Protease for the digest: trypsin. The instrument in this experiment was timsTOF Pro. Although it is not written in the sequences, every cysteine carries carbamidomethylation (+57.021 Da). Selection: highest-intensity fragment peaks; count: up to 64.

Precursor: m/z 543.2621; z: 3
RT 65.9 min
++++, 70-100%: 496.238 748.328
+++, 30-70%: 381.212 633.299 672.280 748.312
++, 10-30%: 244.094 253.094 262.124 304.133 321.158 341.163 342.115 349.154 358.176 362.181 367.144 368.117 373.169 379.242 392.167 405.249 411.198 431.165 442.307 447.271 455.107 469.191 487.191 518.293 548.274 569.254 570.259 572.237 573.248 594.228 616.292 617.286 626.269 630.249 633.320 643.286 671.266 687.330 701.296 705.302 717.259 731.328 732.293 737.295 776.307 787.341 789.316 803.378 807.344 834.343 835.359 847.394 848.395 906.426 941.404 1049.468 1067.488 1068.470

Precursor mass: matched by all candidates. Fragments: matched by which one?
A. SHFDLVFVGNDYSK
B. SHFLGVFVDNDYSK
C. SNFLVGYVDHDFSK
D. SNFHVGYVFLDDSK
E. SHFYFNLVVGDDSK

(C)
Matched ions (b and y): 3 for A, 2 for B, 7 for C, 1 for D and 0 for E.

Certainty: 0.99
Assignments:
- y3, 381.212
- y4, 496.238
- y5, 633.299
- y6, 748.328
- y7, 847.394
- y9, 1067.488
- b3, 349.154
- y9-H2O, 1049.468
- a3, 321.158
- int. HDFS, 487.191
- y7 isotope, 848.395